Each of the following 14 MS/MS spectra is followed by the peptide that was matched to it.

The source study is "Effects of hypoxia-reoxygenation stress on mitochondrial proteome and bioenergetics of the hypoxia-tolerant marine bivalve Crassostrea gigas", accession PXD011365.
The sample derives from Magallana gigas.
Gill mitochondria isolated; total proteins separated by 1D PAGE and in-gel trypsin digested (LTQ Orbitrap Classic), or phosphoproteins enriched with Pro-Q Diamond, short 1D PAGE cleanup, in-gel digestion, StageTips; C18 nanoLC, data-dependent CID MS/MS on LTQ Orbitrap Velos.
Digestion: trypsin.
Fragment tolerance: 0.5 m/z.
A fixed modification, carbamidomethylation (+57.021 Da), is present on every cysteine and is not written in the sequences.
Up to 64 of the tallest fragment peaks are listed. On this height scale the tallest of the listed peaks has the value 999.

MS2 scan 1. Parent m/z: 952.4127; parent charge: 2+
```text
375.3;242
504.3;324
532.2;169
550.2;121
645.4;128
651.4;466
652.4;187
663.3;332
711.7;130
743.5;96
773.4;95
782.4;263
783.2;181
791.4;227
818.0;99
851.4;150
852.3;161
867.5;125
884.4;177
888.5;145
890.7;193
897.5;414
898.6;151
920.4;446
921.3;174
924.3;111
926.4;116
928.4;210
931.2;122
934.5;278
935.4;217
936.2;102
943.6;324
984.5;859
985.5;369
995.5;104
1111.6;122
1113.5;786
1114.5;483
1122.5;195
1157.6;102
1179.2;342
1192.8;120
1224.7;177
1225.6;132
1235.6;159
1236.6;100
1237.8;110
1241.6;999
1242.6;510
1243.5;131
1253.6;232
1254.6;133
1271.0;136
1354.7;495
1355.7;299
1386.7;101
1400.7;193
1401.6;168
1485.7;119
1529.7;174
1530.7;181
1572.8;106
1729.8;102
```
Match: AMESMLQESDMFESLR
How sure: 0.99
Could also be: none close
Modified residues: none | Intensity explained: 72%
Peaks accounted for: 375.3 = y3+; 504.3 = y4+; 651.4 = y5+; 782.4 = y6+; 897.5 = y7+; 984.5 = y8+; 1113.5 = y9+; 1241.6 = y10+; 1354.7 = y11+; 1485.7 = y12+; 743.5 = y12++; 1572.8 = y13+; 851.4 = y14++; 550.2 = b5+; 663.3 = b6+; 791.4 = b7+; 920.4 = b8+; 1122.5 = b10+; 1253.6 = b11+; 1400.7 = b12+; 1529.7 = b13+; 1729.8 = b15+; 532.2 = b5-H2O+; 645.4 = b6-H2O+; 773.4 = b7-H2O+; 943.6 = precursor-H2O++; 652.4 = y5+ M+1; 898.6 = y7+ M+1; 921.3 = b8+ M+1; 985.5 = y8+ M+1; 1114.5 = y9+ M+1; 1242.6 = y10+ M+1; 1254.6 = b11+ M+1; 1355.7 = y11+ M+1; 1401.6 = b12+ M+1; 1530.7 = b13+ M+1

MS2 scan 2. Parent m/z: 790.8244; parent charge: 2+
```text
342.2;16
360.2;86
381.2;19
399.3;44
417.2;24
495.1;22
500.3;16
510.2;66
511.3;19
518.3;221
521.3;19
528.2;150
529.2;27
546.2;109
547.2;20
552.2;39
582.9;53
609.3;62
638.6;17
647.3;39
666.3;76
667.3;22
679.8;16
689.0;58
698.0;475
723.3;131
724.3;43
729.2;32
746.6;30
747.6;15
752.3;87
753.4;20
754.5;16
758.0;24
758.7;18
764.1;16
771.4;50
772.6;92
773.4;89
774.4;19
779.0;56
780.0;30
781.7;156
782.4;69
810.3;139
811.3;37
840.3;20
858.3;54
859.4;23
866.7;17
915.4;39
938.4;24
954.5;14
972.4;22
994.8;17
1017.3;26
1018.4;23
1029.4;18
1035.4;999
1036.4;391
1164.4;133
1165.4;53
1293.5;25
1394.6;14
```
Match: SVTEEPQSGGGGCCR
How sure: 0.99
Could also be: none close
Modified residues: only the fixed ones | Intensity explained: 77%
Peaks accounted for: 495.1 = y3+; 552.2 = y4+; 609.3 = y5+; 666.3 = y6+; 723.3 = y7+; 810.3 = y8+; 938.4 = y9+; 1035.4 = y10+; 1164.4 = y11+; 582.9 = y11++; 1293.5 = y12+; 647.3 = y12++; 698.0 = y13++; 417.2 = b4+; 546.2 = b5+; 771.4 = b7+; 858.3 = b8+; 915.4 = b9+; 972.4 = b10+; 1029.4 = b11+; 399.3 = b4-H2O+; 528.2 = b5-H2O+; 518.3 = y10++ or a5+; 781.7 = precursor-H2O++; 547.2 = b5+ M+1; 667.3 = y6+ M+1; 724.3 = y7+ M+1; 811.3 = y8+ M+1; 859.4 = b8+ M+1; 1036.4 = y10+ M+1; 1165.4 = y11+ M+1

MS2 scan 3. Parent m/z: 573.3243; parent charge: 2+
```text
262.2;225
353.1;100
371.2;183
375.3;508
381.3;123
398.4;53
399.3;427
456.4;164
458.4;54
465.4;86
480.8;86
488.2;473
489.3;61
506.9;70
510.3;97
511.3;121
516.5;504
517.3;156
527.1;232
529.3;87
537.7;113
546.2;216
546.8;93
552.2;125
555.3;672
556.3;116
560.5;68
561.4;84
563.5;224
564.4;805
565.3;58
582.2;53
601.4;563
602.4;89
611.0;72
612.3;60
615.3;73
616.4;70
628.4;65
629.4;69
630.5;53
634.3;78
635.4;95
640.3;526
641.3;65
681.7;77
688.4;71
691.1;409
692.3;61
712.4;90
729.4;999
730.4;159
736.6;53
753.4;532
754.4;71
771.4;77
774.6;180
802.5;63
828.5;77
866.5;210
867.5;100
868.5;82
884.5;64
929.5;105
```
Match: ESTVQLLLDK
How sure: 0.99
Could also be: none close
Modified residues: none | Intensity explained: 51%
Peaks accounted for: 262.2 = y2+; 375.3 = y3+; 488.2 = y4+; 601.4 = y5+; 729.4 = y6+; 828.5 = y7+; 929.5 = y8+; 465.4 = y8++; 771.4 = b7+; 884.5 = b8+; 712.4 = y6-NH3+; 527.1 = b5-H2O+; 640.3 = b6-H2O+; 753.4 = b7-H2O+; 866.5 = b8-H2O+; 517.3 = a5+; 564.4 = precursor-H2O++; 489.3 = y4+ M+1; 602.4 = y5+ M+1; 730.4 = y6+ M+1

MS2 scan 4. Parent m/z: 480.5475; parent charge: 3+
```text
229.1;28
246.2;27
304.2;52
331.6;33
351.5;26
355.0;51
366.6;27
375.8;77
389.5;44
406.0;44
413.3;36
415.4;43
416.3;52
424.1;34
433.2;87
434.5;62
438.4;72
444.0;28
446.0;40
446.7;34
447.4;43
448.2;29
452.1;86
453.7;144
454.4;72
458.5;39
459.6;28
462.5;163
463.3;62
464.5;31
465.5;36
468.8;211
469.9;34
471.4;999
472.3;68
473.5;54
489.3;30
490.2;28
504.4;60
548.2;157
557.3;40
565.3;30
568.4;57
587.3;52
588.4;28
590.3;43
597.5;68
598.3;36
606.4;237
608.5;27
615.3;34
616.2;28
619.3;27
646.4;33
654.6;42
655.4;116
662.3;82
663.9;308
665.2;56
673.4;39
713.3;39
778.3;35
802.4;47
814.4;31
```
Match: LDKEEYNDEER
How sure: 0.99
Could also be: none close
Modified residues: none | Intensity explained: 26%
Peaks accounted for: 304.2 = y2+; 433.2 = y3+; 548.2 = y4+; 662.3 = y5+; 606.4 = y9++; 663.9 = y10++; 229.1 = b2+; 615.3 = b5+; 778.3 = b6+; 468.8 = y7-H2O++

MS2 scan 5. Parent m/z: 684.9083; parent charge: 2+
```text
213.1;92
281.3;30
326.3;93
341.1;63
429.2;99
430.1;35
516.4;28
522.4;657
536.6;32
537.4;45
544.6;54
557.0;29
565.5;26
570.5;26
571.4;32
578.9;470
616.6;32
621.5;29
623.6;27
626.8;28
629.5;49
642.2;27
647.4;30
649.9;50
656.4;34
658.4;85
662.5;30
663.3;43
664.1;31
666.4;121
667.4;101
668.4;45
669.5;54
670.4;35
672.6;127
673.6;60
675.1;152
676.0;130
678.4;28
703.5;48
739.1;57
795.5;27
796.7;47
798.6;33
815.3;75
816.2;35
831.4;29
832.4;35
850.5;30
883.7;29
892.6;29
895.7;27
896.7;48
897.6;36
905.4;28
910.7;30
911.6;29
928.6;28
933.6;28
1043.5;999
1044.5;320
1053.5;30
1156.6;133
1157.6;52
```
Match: VIIPNESGLSVLK
How sure: 0.90
Could also be: none close
Modified residues: none | Intensity explained: 58%
Peaks accounted for: 616.6 = y6+; 703.5 = y7+; 832.4 = y8+; 1043.5 = y10+; 522.4 = y10++; 1156.6 = y11+; 578.9 = y11++; 213.1 = b2+; 326.3 = b3+; 537.4 = b5+; 666.4 = b6+; 928.6 = y9-H2O+; 905.4 = b9-H2O+; 1044.5 = y10+ M+1; 1157.6 = y11+ M+1

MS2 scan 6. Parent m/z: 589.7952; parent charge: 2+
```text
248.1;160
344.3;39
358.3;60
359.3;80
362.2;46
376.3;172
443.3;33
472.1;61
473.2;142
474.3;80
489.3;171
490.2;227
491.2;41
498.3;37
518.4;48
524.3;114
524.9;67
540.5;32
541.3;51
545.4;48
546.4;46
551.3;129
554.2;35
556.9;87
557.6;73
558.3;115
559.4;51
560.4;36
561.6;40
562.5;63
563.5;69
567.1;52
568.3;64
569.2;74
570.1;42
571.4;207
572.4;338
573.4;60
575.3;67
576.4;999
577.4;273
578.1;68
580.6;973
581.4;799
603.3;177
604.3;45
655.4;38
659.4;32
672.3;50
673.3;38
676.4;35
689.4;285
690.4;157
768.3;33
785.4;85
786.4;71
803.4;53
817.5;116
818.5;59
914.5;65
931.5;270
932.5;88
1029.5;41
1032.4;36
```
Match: CSNQISIQTK
How sure: 0.99
Could also be: none close
Modified residues: only the fixed ones | Intensity explained: 57%
Peaks accounted for: 376.3 = y3+; 489.3 = y4+; 576.4 = y5+; 689.4 = y6+; 817.5 = y7+; 362.2 = b3+; 490.2 = b4+; 603.3 = b5+; 803.4 = b7+; 1032.4 = b9+; 358.3 = y3-H2O+; 359.3 = y3-NH3+; 558.3 = y5-H2O+; 473.2 = b4-NH3+; 672.3 = b6-H2O+; 785.4 = b7-H2O+; 575.3 = a5+; 248.1 = b2+ or y2+; 931.5 = y8+ or b8+; 580.6 = precursor-H2O++; 491.2 = b4+ M+1; 577.4 = y5+ M+1; 604.3 = b5+ M+1; 818.5 = y7+ M+1

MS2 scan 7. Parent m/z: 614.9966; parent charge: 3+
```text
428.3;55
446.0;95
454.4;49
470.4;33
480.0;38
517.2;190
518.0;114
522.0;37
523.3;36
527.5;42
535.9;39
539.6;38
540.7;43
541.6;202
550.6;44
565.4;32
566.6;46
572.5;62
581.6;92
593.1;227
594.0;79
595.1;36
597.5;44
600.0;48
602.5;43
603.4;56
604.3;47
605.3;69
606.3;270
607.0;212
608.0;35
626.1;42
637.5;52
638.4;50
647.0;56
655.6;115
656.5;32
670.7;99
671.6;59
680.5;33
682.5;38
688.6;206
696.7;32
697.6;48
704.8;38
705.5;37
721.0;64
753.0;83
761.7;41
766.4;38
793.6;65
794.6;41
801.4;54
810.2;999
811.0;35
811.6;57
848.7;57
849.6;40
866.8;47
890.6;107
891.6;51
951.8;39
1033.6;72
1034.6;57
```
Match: INVQNIQPGLQSQFEK
How sure: 0.90
Could also be: none close
Modified residues: none | Intensity explained: 28%
Peaks accounted for: 766.4 = y6+; 1033.6 = y9+; 517.2 = y9++; 581.6 = y10++; 682.5 = b6+; 810.2 = b7+; 1034.6 = y9+ M+1

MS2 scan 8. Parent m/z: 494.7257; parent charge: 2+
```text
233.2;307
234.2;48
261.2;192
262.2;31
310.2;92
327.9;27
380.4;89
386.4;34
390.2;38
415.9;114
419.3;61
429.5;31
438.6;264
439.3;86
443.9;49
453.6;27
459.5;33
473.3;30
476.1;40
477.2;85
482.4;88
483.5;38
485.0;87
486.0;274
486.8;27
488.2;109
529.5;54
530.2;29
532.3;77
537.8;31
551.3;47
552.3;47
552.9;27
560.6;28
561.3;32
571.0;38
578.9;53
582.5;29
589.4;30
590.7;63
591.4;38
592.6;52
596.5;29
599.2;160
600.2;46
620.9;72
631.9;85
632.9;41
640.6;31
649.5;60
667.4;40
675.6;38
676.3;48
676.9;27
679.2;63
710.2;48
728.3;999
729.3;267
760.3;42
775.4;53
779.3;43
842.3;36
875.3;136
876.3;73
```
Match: LFECEYK
How sure: 0.99
Could also be: none close
Modified residues: only the fixed ones | Intensity explained: 58%
Peaks accounted for: 310.2 = y2+; 439.3 = y3+; 599.2 = y4+; 728.3 = y5+; 875.3 = y6+; 438.6 = y6++; 261.2 = b2+; 390.2 = b3+; 679.2 = b5+; 842.3 = b6+; 710.2 = y5-H2O+; 532.3 = b4-H2O+; 233.2 = a2+; 486.0 = precursor-H2O++; 600.2 = y4+ M+1; 729.3 = y5+ M+1; 876.3 = y6+ M+1

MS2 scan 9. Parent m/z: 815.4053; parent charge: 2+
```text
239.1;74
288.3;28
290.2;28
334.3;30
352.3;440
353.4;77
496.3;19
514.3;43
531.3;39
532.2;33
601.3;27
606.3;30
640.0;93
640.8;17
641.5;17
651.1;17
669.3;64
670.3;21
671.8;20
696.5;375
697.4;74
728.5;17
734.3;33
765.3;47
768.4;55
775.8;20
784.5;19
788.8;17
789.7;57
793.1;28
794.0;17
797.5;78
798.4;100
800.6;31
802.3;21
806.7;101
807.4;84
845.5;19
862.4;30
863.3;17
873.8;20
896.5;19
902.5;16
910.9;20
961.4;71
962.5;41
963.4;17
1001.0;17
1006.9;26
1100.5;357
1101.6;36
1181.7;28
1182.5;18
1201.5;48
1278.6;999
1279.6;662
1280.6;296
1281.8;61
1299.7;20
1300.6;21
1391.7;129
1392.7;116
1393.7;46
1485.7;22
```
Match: THLPGYVQQCDALK
How sure: 0.99
Could also be: none close
Modified residues: only the fixed ones | Intensity explained: 66%
Peaks accounted for: 606.3 = y5+; 734.3 = y6+; 862.4 = y7+; 961.4 = y8+; 1181.7 = y10+; 1278.6 = y11+; 640.0 = y11++; 1391.7 = y12+; 696.5 = y12++; 239.1 = b2+; 352.3 = b3+; 669.3 = b6+; 768.4 = b7+; 896.5 = b8+; 334.3 = b3-H2O+; 806.7 = precursor-H2O++; 807.4 = precursor-NH3++; 353.4 = b3+ M+1; 670.3 = b6+ M+1; 863.3 = y7+ M+1; 962.5 = y8+ M+1; 1182.5 = y10+ M+1; 1279.6 = y11+ M+1; 1392.7 = y12+ M+1

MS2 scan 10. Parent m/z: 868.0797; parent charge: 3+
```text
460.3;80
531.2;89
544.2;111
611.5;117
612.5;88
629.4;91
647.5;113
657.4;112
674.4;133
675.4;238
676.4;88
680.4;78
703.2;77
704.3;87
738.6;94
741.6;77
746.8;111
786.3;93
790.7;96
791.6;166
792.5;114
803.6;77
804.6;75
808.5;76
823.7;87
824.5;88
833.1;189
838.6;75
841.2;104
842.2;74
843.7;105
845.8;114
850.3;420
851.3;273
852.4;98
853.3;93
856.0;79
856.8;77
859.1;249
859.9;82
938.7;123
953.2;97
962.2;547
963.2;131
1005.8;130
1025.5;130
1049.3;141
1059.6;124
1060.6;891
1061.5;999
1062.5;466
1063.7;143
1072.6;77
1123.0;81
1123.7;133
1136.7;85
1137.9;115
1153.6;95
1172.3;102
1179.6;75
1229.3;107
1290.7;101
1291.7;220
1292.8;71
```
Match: DVYQSSPSQDDVQQSFFLAEALK
How sure: 0.90
Could also be: none close
Modified residues: none | Intensity explained: 20%
Peaks accounted for: 460.3 = y4+; 531.2 = y5+; 791.6 = y7+; 938.7 = y8+; 1025.5 = y9+; 1153.6 = y10+; 962.2 = y17++; 1005.8 = y18++; 1049.3 = y19++; 680.4 = b6+; 833.1 = b15++; 1172.3 = b21++; 1136.7 = b20++ or y10-NH3+

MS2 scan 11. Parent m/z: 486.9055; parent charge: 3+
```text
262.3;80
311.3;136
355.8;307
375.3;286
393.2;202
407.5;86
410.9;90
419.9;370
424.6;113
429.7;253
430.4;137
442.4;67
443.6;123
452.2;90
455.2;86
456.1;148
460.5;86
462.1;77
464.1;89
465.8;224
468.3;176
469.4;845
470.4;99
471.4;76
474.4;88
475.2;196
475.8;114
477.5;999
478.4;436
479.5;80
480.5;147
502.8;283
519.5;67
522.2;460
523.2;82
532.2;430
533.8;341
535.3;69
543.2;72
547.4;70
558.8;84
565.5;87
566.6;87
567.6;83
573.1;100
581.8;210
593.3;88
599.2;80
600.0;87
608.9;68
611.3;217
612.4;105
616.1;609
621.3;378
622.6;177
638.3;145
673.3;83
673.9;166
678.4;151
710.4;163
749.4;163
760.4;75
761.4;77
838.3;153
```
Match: DHTGSIVQVEMSR
How sure: 0.99
Could also be: none close
Modified residues: none | Intensity explained: 38%
Peaks accounted for: 262.3 = y2+; 393.2 = y3+; 522.2 = y4+; 621.3 = y5+; 311.3 = y5++; 749.4 = y6+; 375.3 = y6++; 611.3 = b6+; 710.4 = b7+; 355.8 = b7++; 838.3 = b8+; 419.9 = b8++; 469.4 = b9++; 533.8 = b10++; 599.2 = b11++; 593.3 = b6-H2O+; 523.2 = y4+ M+1; 612.4 = b6+ M+1

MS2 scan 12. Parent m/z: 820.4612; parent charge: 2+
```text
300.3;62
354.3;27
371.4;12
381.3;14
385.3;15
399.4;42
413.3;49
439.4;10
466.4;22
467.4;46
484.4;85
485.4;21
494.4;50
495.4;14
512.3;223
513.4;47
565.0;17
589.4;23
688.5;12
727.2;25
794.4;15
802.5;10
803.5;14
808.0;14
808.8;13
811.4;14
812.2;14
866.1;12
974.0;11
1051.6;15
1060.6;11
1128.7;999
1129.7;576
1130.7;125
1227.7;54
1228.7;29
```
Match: LGELVPEDVVSLLEK
How sure: 0.90
Could also be: none close
Modified residues: none | Intensity explained: 81%
Peaks accounted for: 589.4 = y5+; 1128.7 = y10+; 1227.7 = y11+; 300.3 = b3+; 413.3 = b4+; 512.3 = b5+; 1051.6 = b10+; 494.4 = b5-H2O+; 484.4 = a5+ or y4-H2O+; 495.4 = b5-H2O+ M+1; 513.4 = b5+ M+1; 1129.7 = y10+ M+1; 1228.7 = y11+ M+1

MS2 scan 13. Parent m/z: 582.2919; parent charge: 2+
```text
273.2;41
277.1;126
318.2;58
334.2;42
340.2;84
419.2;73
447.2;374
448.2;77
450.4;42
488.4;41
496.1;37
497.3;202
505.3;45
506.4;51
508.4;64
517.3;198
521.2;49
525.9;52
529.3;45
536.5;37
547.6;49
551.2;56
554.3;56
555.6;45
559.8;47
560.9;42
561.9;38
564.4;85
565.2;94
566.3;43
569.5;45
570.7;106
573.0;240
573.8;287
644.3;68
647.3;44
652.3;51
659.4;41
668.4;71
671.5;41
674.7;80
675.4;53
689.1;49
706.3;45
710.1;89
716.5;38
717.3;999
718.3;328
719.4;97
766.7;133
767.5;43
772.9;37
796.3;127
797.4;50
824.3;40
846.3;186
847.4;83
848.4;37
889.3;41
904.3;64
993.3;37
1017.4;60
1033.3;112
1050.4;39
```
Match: LGFEPDMVQK
How sure: 0.99
Could also be: none close
Modified residues: none | Intensity explained: 46%
Peaks accounted for: 505.3 = y4+; 717.3 = y6+; 846.3 = y7+; 497.3 = y8++; 1050.4 = y9+; 318.2 = b3+; 447.2 = b4+; 659.4 = b6+; 889.3 = b8+; 1017.4 = b9+; 419.2 = a4+; 573.0 = precursor-H2O++; 448.2 = b4+ M+1; 718.3 = y6+ M+1; 847.4 = y7+ M+1

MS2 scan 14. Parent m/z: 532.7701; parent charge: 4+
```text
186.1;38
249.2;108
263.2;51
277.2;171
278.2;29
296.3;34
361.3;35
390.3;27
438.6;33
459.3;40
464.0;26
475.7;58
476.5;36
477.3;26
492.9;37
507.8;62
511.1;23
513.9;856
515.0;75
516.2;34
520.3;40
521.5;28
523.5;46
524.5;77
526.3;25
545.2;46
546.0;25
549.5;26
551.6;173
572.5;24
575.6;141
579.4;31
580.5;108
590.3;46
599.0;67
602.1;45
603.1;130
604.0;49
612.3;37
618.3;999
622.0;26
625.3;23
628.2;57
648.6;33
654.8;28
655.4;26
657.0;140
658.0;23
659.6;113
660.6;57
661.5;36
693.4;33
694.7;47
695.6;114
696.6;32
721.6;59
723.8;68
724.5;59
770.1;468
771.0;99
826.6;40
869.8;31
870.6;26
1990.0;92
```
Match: FEISLPEGVKPNLECHMK
How sure: 0.99
Could also be: none close
Modified residues: only the fixed ones | Intensity explained: 58%
Peaks accounted for: 575.6 = y4+; 628.2 = y10++; 657.0 = y11++; 721.6 = y12++; 770.1 = y13++; 513.9 = y13+++; 826.6 = y14++; 869.8 = y15++; 580.5 = y15+++; 618.3 = y16+++; 277.2 = b2+; 390.3 = b3+; 590.3 = b5+; 459.3 = b4-H2O+; 249.2 = a2+